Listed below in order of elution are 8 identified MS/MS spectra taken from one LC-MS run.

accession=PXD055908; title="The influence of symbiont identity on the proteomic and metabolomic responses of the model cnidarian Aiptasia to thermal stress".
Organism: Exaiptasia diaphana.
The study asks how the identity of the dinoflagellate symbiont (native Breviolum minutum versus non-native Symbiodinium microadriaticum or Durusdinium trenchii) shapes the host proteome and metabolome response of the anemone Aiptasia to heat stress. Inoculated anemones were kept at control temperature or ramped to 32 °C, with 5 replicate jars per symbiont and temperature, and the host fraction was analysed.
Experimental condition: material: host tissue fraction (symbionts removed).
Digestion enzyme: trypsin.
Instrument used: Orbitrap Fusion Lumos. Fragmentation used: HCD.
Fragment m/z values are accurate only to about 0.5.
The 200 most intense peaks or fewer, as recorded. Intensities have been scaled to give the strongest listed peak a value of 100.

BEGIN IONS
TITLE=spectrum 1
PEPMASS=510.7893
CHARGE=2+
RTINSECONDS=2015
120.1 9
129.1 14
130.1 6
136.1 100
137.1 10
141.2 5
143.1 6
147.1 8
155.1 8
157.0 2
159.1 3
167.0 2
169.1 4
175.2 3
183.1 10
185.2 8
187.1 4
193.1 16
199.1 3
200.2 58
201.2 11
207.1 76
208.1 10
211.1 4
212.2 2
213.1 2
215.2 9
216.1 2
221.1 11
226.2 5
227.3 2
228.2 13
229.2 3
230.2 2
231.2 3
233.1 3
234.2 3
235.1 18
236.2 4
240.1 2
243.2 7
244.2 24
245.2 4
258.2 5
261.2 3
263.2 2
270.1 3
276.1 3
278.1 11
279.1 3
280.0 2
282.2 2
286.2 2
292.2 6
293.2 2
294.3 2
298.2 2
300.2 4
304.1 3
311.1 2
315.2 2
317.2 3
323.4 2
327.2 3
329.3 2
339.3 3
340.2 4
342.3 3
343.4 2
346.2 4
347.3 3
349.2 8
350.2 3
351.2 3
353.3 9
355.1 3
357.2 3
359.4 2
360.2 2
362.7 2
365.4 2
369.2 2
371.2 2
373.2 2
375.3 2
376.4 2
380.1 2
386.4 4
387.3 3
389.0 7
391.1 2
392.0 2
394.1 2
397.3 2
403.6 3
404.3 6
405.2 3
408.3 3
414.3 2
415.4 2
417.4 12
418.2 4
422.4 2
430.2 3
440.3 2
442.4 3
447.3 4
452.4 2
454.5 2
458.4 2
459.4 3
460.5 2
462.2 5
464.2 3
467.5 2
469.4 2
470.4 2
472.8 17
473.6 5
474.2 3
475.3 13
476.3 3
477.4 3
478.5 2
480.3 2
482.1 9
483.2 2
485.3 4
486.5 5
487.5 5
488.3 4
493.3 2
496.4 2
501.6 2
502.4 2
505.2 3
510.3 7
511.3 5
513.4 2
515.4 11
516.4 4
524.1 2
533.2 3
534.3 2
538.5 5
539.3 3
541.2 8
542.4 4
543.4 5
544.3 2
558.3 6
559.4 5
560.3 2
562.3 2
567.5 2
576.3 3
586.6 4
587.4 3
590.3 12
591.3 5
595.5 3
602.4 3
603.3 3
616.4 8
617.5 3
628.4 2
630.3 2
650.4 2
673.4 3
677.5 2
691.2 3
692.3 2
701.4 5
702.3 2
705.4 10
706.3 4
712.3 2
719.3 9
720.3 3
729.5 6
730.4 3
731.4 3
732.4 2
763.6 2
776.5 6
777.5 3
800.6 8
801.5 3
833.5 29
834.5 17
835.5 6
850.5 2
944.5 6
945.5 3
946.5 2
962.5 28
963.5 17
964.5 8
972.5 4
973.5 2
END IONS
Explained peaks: {"136.1": "Y immonium", "193.1": "a2", "129.1": "y1-H2O", "221.1": "b2", "515.4": "y5", "616.4": "y6", "800.6": "y8", "147.1": "y1", "292.2": "b3", "729.5": "y7", "516.4": "y5 isotope", "234.2": "y2", "801.5": "y8 isotope", "730.4": "y7 isotope", "617.5": "y6 isotope"}
Likeliest peptide: GYALTPALSK (firm, 99%)
Explained intensity: 18%; Species: Exaiptasia diaphana

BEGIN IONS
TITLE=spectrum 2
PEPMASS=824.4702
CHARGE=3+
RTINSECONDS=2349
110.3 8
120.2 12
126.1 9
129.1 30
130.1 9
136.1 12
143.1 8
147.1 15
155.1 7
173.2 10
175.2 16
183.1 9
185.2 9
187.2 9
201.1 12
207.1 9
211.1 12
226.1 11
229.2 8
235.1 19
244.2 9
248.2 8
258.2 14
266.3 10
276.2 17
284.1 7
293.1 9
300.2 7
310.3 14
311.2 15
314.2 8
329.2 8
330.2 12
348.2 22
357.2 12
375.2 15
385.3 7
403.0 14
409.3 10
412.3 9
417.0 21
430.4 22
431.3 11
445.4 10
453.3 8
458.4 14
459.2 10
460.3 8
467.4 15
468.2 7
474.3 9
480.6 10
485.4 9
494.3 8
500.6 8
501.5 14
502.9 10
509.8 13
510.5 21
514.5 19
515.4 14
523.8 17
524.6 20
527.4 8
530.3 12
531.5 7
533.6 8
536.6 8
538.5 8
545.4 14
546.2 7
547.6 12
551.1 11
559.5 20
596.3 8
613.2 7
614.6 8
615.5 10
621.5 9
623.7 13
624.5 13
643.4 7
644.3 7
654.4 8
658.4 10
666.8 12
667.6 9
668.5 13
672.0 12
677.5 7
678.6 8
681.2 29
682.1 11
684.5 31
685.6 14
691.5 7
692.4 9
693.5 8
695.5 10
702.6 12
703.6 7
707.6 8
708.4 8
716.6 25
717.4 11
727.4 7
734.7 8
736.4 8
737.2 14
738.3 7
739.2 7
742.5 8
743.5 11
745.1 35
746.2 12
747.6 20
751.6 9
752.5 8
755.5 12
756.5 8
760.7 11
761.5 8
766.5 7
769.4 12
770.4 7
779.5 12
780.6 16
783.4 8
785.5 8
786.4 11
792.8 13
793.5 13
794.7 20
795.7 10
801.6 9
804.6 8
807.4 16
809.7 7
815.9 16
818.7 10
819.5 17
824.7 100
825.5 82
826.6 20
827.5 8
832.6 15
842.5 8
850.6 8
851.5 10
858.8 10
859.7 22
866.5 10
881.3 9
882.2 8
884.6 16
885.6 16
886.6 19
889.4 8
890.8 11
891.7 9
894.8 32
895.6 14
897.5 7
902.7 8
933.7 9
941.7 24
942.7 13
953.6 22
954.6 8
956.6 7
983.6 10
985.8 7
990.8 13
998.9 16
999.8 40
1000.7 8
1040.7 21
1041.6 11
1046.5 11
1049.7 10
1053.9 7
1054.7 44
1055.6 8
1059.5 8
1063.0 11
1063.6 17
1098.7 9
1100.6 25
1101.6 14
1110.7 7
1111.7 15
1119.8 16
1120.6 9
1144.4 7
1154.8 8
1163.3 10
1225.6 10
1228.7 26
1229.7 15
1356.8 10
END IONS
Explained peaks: {"999.8": "b19^2", "745.1": "b14^2", "894.8": "b17^2", "684.5": "y6", "129.1": "y1-H2O", "681.2": "b12^2", "716.6": "b13^2", "348.2": "b6^2", "1040.7": "y10", "417.0": "b7^2", "559.5": "b10^2", "794.7": "b15^2", "276.2": "y2", "523.8": "b9^2", "884.6": "y8", "375.2": "y3", "147.1": "y1", "1111.7": "y11", "832.6": "b7", "685.6": "y6 isotope", "755.5": "y7", "201.1": "b2", "357.2": "b3 or y3-H2O", "1041.6": "y10 isotope", "1046.5": "b9", "1163.3": "b22^2", "1225.6": "y12", "983.6": "y9", "695.5": "b6", "474.3": "y4", "933.7": "b8", "485.4": "b4", "1098.7": "b21^2", "110.3": "H immonium", "329.2": "a3"}
Likeliest peptide: SLRKPLHTIAENAGVEAPLVVEK (firm, 99%)
Explained intensity: 23%; Species: Exaiptasia diaphana

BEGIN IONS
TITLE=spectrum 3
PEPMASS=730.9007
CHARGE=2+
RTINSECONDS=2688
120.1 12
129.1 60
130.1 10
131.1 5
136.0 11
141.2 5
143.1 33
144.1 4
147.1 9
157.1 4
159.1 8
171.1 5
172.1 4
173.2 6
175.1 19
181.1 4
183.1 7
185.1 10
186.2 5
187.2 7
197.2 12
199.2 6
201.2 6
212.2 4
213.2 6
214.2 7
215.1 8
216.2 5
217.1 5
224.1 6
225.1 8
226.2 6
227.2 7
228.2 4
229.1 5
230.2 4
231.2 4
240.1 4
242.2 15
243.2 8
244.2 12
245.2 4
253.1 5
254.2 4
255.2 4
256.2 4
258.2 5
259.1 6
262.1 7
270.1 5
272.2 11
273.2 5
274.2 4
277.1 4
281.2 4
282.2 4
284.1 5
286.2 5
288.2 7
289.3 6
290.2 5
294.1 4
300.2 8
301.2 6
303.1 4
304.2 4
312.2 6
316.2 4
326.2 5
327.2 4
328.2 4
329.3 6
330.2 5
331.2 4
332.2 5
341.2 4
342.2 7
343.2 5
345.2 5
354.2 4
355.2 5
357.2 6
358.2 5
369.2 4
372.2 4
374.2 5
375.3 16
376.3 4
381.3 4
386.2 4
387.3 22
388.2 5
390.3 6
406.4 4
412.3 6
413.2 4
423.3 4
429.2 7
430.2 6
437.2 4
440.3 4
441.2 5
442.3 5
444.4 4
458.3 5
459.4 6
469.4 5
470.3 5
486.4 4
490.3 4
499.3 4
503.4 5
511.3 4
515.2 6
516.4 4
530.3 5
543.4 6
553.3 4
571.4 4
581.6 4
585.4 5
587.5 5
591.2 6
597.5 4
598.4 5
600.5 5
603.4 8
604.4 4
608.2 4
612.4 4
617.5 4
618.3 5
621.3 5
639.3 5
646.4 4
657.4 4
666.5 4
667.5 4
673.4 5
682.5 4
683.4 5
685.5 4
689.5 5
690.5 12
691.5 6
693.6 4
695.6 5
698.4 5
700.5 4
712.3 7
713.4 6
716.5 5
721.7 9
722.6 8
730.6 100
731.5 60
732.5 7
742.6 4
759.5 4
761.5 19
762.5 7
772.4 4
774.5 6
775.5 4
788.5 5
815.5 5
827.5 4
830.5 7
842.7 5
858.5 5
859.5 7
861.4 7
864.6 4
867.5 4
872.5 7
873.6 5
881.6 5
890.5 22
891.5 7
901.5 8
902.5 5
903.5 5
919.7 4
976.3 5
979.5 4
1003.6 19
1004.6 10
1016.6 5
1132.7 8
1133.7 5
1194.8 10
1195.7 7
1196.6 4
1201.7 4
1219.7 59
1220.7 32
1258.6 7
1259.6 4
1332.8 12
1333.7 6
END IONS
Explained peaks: {"1219.7": "y11", "1220.7": "y11 isotope", "890.5": "y8", "761.5": "y7", "1003.6": "y9", "175.1": "y1", "375.3": "y3", "242.2": "b2", "1332.8": "y12", "690.5": "y6", "1004.6": "y9 isotope", "1132.7": "y10", "225.1": "b2-NH3", "603.4": "y5", "762.5": "y7 isotope", "872.5": "y8-H2O", "288.2": "y2", "891.5": "y8 isotope", "214.2": "a2", "543.4": "a5", "224.1": "b2-H2O", "312.2": "b3-NH3", "329.3": "b3", "1333.7": "y12 isotope", "691.5": "y6 isotope", "673.4": "y6-NH3", "458.3": "b4", "585.4": "y5-H2O", "858.5": "b8", "1133.7": "y10 isotope", "873.6": "y8-H2O isotope", "683.4": "b6-NH3", "700.5": "b6", "376.3": "y3 isotope", "1201.7": "y11-H2O", "553.3": "b5-H2O", "571.4": "b5", "440.3": "b4-H2O", "490.3": "y4", "157.1": "y1-H2O", "682.5": "b6-H2O"}
Likeliest peptide: KISELEASIDSLR (firm, 99%)
Explained intensity: 27%; Species: Exaiptasia diaphana

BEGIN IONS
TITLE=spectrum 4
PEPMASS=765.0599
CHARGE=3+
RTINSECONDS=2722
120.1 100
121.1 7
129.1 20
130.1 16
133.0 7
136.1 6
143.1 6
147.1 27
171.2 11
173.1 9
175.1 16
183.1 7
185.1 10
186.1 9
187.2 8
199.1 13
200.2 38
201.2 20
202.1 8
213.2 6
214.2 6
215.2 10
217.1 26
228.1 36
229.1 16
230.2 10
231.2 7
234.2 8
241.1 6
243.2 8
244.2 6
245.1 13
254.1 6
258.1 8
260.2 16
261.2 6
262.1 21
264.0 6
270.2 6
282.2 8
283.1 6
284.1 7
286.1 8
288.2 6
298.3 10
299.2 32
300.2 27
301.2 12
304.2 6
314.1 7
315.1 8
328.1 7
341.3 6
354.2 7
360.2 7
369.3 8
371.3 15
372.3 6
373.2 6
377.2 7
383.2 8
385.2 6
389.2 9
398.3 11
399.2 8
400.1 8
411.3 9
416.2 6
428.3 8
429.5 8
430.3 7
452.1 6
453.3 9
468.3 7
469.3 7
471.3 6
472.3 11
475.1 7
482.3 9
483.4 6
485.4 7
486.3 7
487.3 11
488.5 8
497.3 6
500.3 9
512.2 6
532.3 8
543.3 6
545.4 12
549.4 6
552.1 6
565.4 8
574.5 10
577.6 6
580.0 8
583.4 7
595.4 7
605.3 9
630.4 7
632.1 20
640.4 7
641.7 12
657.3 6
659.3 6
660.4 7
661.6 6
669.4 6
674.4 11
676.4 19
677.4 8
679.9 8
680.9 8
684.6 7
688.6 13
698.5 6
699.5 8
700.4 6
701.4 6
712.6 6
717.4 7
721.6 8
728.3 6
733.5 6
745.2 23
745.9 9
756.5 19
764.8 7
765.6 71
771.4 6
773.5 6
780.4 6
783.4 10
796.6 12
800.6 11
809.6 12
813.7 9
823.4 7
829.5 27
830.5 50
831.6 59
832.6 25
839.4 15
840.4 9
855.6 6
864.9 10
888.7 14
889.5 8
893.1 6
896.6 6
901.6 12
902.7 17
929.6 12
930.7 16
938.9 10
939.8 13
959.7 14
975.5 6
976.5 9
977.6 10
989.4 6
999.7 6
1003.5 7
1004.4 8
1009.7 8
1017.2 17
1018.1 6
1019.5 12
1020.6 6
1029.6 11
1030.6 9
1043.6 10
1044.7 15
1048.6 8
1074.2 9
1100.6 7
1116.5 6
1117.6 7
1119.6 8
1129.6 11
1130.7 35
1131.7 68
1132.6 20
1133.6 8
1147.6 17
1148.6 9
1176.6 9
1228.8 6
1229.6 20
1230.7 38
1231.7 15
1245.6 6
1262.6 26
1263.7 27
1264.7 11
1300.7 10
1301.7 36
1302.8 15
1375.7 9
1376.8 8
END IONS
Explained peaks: {"120.1": "F immonium", "831.6": "y15^2", "1263.7": "y11", "147.1": "y1", "217.1": "b2", "129.1": "y1-H2O", "902.7": "b9 or b17-H2O^2", "888.7": "y16^2", "199.1": "b2-H2O", "796.6": "y14^2", "472.3": "y4", "1029.6": "y9", "500.3": "b5-H2O", "745.9": "y13^2", "1176.6": "y10", "1117.6": "b11"}
Likeliest peptide: ESTVTLATVQSFGTENRPVEK (firm, 99%)
Explained intensity: 15%; Species: Exaiptasia diaphana

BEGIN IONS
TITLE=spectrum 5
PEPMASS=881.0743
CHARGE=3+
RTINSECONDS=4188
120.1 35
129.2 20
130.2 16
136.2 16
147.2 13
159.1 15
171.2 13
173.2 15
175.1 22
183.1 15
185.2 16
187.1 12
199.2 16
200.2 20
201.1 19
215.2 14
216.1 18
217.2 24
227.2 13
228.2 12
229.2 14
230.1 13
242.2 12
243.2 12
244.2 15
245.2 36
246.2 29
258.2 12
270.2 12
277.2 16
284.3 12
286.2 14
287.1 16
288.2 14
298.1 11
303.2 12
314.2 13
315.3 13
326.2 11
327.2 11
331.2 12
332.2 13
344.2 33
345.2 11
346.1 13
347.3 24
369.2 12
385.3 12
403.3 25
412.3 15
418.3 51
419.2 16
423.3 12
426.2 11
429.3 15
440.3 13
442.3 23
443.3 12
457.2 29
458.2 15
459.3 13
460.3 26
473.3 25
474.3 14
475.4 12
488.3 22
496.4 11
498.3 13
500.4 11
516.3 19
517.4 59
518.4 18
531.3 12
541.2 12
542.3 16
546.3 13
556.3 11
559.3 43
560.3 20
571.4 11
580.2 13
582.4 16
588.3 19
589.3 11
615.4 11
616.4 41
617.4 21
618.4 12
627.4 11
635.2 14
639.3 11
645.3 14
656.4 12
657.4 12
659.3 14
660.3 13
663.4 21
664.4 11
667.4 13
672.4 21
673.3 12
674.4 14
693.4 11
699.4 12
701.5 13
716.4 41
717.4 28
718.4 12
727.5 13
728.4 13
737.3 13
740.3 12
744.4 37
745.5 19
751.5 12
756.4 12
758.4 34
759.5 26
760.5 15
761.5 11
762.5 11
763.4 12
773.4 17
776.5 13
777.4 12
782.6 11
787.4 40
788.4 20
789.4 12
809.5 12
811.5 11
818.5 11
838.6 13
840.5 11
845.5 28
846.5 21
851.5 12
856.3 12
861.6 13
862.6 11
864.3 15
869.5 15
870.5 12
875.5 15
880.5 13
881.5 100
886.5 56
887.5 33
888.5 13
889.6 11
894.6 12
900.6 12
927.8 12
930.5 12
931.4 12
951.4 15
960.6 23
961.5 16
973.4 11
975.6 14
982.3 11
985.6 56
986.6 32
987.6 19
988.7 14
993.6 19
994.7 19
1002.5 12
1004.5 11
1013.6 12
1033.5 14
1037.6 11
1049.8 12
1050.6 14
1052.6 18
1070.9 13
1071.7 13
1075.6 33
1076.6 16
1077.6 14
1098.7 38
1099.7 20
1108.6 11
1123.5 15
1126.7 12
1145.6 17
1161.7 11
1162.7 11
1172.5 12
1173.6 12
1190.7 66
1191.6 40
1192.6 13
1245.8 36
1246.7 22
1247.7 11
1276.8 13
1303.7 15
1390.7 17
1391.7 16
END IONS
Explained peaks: {"1190.7": "y11", "517.4": "y5", "985.6": "y18^2", "418.3": "y4", "559.3": "b5", "616.4": "y6", "1191.6": "y11 isotope", "744.4": "y7", "245.2": "b2", "120.1": "F immonium", "1075.6": "y10", "246.2": "y2", "845.5": "y8", "460.3": "b4", "217.2": "a2", "347.3": "y3", "960.6": "y9", "175.1": "y1", "672.4": "b6", "617.4": "y6 isotope", "560.3": "b5 isotope", "745.5": "y7 isotope", "518.4": "y5 isotope", "773.4": "b7", "1390.7": "y13", "1391.7": "y13 isotope", "961.5": "y9 isotope", "1076.6": "y10 isotope", "419.2": "y4 isotope", "1303.7": "y12", "975.6": "b9", "229.2": "y2-NH3", "332.2": "b3", "314.2": "b3-H2O", "727.5": "y7-NH3", "541.2": "b5-H2O", "756.4": "b7-NH3", "1173.6": "y11-NH3", "1013.6": "b18^2", "673.3": "b6 isotope", "500.4": "y5-NH3"}
Likeliest peptide: DESQVITSDFESLDDDTQVVATAR (firm, 99%)
Explained intensity: 29%; Species: Exaiptasia diaphana

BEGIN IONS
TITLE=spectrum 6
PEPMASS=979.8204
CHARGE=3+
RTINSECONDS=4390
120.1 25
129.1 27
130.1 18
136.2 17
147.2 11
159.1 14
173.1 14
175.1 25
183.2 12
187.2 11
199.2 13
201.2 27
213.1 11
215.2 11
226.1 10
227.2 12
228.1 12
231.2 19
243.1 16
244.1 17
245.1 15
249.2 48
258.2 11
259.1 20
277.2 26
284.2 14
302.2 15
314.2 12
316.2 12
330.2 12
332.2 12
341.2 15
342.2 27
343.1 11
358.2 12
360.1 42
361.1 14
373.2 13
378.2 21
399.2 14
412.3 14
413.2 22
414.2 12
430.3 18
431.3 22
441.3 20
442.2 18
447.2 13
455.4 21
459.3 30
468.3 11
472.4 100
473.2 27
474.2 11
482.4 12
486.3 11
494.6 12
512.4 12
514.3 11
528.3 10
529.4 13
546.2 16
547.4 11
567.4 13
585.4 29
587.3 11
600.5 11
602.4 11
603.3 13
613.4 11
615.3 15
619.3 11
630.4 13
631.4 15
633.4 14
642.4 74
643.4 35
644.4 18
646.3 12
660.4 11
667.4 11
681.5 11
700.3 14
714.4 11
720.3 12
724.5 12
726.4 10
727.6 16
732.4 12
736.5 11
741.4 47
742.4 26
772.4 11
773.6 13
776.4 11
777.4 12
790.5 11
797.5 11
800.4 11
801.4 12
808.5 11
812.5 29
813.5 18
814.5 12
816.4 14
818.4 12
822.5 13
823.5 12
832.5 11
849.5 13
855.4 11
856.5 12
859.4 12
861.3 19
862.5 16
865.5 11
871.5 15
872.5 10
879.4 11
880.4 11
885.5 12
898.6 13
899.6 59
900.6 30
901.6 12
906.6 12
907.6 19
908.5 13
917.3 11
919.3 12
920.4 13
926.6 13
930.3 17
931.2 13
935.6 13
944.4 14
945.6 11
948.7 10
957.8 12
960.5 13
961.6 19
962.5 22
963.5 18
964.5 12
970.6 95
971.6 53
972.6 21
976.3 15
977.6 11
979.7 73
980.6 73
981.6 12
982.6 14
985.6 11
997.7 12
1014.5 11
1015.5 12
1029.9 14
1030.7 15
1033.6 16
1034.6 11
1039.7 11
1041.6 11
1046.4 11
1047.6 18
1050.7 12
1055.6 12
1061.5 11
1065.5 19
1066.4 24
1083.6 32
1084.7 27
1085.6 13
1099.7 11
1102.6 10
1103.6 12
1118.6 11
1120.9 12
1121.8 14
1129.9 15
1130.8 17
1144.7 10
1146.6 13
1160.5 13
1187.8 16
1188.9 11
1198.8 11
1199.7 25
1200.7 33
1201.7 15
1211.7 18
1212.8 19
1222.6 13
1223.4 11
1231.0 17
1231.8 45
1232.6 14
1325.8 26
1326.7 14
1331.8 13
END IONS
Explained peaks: {"472.4": "y4", "970.6": "y10", "642.4": "y6", "899.6": "y9", "971.6": "y10 isotope", "249.2": "a2", "741.4": "y7", "360.1": "b3-H2O", "643.4": "y6 isotope", "1083.6": "y11", "459.3": "b4-H2O", "900.6": "y9 isotope", "585.4": "y5", "812.5": "y8", "473.2": "y4 isotope", "1084.7": "y11 isotope", "277.2": "b2", "742.4": "y7 isotope", "1325.8": "y13", "120.1": "F immonium", "175.1": "y1", "378.2": "b3", "1211.7": "y12", "813.5": "y8 isotope", "930.3": "y17^2", "1187.8": "y22^2", "727.6": "y14^2", "1326.7": "y13 isotope", "361.1": "b3-H2O isotope", "865.5": "y16^2", "879.4": "b8", "1061.5": "b10-H2O"}
Likeliest peptide: EFTVSDEATVEEFKNQIASAVGIPAER (firm, 99%)
Explained intensity: 30%; Species: Exaiptasia diaphana

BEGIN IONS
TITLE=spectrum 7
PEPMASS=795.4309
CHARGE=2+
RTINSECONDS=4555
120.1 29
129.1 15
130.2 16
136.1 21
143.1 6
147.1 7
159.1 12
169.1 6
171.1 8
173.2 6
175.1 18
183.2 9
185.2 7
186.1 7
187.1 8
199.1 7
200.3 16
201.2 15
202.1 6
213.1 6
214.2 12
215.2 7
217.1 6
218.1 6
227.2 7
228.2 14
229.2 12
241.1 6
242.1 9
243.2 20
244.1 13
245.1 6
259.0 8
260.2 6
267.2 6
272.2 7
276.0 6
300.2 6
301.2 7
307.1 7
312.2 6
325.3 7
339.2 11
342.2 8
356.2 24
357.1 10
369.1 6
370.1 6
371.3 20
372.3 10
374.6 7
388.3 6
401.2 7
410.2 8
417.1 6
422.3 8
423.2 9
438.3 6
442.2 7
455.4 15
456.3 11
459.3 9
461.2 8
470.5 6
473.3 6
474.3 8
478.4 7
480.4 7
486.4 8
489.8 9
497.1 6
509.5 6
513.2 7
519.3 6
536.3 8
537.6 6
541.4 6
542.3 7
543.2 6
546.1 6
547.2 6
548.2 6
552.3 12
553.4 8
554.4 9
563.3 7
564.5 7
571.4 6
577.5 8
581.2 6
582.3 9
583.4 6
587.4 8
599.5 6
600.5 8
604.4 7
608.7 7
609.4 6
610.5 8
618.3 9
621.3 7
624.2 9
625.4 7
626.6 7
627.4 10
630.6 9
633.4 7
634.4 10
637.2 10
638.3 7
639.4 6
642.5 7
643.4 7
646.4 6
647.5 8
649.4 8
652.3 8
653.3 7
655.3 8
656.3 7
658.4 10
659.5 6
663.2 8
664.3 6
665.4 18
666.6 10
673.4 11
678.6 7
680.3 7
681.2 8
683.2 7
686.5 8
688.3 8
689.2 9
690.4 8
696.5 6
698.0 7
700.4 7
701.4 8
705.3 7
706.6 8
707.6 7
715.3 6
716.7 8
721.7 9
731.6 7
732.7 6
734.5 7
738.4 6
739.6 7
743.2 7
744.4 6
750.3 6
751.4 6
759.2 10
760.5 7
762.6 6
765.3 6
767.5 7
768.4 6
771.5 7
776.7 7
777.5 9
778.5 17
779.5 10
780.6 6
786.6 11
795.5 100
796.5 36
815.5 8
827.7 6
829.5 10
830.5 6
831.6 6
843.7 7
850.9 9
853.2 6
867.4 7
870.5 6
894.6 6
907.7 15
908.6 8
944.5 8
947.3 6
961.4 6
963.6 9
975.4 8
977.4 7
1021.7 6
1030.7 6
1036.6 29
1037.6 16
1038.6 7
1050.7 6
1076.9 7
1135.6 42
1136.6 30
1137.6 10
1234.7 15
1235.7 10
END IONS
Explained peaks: {"1135.6": "y9", "1136.6": "y9 isotope", "1036.6": "y8", "120.1": "F immonium", "356.2": "b3", "665.4": "y5", "175.1": "y1", "778.5": "y6", "1037.6": "y8 isotope", "200.3": "a2", "455.4": "b4", "907.7": "y7", "1234.7": "y10", "228.2": "b2", "552.3": "y4", "786.6": "parent-H2O^2", "339.2": "b3-NH3", "1235.7": "y10 isotope", "779.5": "y6 isotope", "423.2": "y3", "554.4": "b5", "438.3": "b4-NH3"}
Likeliest peptide: LNQVVEELLEFTR (firm, 99%)
Explained intensity: 20%; Species: Exaiptasia diaphana

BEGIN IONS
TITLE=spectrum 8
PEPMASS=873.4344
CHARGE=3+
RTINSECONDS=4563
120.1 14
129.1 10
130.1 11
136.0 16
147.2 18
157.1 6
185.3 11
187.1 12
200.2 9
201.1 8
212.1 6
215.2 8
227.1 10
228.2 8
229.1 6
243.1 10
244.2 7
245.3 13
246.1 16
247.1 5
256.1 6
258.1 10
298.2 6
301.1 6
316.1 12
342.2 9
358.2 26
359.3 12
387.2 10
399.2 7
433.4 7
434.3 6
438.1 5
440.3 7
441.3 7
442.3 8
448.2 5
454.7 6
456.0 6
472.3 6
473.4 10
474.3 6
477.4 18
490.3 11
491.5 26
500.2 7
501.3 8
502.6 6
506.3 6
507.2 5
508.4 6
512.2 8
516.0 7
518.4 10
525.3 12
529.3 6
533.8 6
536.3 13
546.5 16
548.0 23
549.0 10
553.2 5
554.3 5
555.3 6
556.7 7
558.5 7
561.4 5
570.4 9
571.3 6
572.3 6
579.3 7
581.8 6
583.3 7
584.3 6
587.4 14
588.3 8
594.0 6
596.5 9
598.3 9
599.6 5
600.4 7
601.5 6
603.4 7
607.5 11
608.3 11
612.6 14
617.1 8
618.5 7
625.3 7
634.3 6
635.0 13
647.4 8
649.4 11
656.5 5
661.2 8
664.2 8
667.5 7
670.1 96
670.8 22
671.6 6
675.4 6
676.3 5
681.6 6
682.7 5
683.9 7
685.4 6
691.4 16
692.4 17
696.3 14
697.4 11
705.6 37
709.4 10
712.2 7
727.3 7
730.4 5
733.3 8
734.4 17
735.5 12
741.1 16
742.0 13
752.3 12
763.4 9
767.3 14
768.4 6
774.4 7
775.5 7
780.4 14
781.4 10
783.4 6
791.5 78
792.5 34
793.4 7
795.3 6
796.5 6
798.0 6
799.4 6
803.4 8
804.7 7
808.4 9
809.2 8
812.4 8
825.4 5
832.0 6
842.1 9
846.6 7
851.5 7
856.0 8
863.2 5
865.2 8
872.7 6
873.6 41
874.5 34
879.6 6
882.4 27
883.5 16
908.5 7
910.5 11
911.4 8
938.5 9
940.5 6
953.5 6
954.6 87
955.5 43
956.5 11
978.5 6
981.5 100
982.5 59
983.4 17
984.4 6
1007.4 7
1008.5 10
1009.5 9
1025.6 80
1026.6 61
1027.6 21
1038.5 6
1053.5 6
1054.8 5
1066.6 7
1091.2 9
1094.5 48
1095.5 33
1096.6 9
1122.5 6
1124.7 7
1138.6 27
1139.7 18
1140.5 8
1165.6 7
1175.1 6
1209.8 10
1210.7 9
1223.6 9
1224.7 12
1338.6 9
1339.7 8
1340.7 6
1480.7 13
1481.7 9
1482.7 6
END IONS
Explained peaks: {"981.5": "b9", "670.1": "b12^2", "954.6": "y8", "1025.6": "y9", "791.5": "y7", "1026.6": "y9 isotope", "982.5": "b9 isotope", "1094.5": "b10", "955.5": "y8 isotope", "705.6": "b13^2", "792.5": "y7 isotope", "1095.5": "b10 isotope", "882.4": "b8", "1138.6": "y10", "491.5": "b9^2", "548.0": "b10^2", "1139.7": "y10 isotope", "147.2": "y1", "734.4": "y6", "741.1": "b14^2 or y20^3", "246.1": "y2", "883.5": "b8 isotope", "136.0": "Y immonium", "612.6": "b11^2", "120.1": "F immonium", "767.3": "b7", "587.4": "y5", "1480.7": "b14", "536.3": "b5", "359.3": "y3", "187.1": "b2", "130.1": "y1-NH3", "607.5": "b6", "473.4": "y4", "258.1": "a3", "1209.8": "y11", "129.1": "y1-H2O", "1210.7": "y11 isotope", "1338.6": "b12", "1223.6": "b11", "1481.7": "b14 isotope", "1339.7": "b12 isotope", "399.2": "b4", "774.4": "y7-NH3", "768.4": "b7 isotope"}
Likeliest peptide: ADVIHAC(cam)DVIEDAAIAYGFNNIVK (firm, 99%)
Explained intensity: 48%; Species: Exaiptasia diaphana